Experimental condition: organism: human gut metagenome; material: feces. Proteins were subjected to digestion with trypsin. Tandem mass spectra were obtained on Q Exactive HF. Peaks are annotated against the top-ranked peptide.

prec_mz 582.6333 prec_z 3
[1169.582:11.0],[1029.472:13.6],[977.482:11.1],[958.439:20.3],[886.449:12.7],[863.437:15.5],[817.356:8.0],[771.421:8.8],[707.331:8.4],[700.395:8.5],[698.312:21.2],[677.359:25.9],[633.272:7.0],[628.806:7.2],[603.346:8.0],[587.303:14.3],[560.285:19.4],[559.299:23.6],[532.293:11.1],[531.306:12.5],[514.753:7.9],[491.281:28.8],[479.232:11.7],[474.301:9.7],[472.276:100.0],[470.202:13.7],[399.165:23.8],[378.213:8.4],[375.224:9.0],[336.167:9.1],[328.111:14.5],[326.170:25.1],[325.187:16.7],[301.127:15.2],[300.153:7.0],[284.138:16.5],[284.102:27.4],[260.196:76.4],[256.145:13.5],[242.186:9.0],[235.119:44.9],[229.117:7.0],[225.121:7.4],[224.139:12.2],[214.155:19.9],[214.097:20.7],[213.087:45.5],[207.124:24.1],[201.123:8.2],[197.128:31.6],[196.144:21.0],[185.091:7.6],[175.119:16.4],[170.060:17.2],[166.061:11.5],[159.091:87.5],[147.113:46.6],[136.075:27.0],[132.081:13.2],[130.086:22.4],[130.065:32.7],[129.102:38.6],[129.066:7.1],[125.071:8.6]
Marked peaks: 147.113 is y1, 260.196 is y2, 375.224 is y3, 472.276 is y4, 587.303 is y5, 771.421 is y7, 886.449 is y8, 1169.582 is y10, 129.102 is y1-H2O, 130.086 is y1-NH3, 242.186 is y2-H2O, 224.139 is b2-H2O, 225.121 is b2-NH3, 325.187 is b3-H2O, 326.170 is b3-NH3, 559.299 is b5-H2O, 560.285 is b5-NH3, 958.439 is b8-NH3, 479.232 is b8-H2O++, 1029.472 is b9-NH3, 514.753 is b9-H2O++, 628.806 is b11-H2O++, 214.155 is a2, 185.091 is int DP-CO, 201.123 is int LD-CO, 207.124 is int PH-CO, 213.087 is int DP, 229.117 is int LD, 235.119 is int PH, 256.145 is int PW-CO, 284.138 is int PW, 300.153 is int DAL, 328.111 is int DPN(+0.98), 336.167 is int TPH, 399.165 is int PWD, 470.202 is int PWDA, 633.272 is int PHPWD, 698.312 is int PWDALD, 159.091 is imm(W)
Leading candidate: QLTPHPWDALDPN(+0.98)LK (confidence 99%)
PTMs: deamidation on N13 | Elemental formula: C80H120N20O24 | Monoisotopic mass: 1744.8784 Da | Explained intensity: 69% | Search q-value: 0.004 | Order not shown by the fragments: Q1-H5, P6-W7, A9-L10